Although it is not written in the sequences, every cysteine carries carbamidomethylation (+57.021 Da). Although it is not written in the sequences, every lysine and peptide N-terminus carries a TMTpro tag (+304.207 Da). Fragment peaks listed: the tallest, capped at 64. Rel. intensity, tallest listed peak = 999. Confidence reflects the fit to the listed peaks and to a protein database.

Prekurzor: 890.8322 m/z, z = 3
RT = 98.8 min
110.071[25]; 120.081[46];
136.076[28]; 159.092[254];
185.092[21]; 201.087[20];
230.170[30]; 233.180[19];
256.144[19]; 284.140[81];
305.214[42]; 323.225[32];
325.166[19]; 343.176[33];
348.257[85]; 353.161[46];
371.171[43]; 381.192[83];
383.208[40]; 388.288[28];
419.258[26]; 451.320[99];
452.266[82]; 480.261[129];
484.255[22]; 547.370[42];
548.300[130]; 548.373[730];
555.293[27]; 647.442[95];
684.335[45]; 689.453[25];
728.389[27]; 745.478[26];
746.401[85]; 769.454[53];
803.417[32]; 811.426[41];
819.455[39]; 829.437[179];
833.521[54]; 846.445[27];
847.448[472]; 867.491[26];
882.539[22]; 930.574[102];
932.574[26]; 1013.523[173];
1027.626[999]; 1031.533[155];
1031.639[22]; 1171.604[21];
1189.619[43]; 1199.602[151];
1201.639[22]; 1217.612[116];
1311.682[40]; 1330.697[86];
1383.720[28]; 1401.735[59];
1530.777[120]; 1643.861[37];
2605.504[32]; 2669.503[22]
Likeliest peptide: NEPTTPSWLAEIPPWVPK
ID confidence: 99%
Other possibilities: none in contention
Modifications: only the fixed ones | Calculated mass: 2669.4714 Da | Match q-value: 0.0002 | Measured neutral mass: 2669.475 Da | Order not fixed by the main ion series: P3-T4, P6-S7
Peaks accounted for:
451.320 y(1)
548.373 y(2)
647.442 y(3)
833.521 y(4)
930.574 y(5)
1027.626 y(6)
419.258 b(1)
548.300 b(2)
746.401 b(4)
847.448 b(5)
1031.533 b(7)
1217.612 b(8)
1330.697 b(9)
1401.735 b(10)
1530.777 b(11)
1643.861 b(12)
728.389 b(4)-H2O
829.437 b(5)-H2O
1013.523 b(7)-H2O
1199.602 b(8)-H2O
1383.720 b(10)-H2O
819.455 a(5)
1189.619 a(8)
185.092 PS internal
201.087 AE internal
256.144 PW-CO internal
284.140 PW internal
353.161 PSW-H2O internal
371.171 PSW internal
381.192 PPW internal
383.208 PWV internal
480.261 PPWV internal
484.255 PSWL internal
555.293 PSWLA internal
684.335 PSWLAE internal
159.092 imm. W
305.214 whole tag

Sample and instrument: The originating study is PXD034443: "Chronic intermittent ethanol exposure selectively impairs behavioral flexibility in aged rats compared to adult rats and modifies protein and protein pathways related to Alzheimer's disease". Derived from Rattus norvegicus. Sample details: material: hippocampus; time: aged (70 weeks old at start); tmt mix: ethanol gavage and water gavage rats; fraction: 11. Enzymatic digestion was performed using trypsin. Mass spectrometer: Q Exactive HF.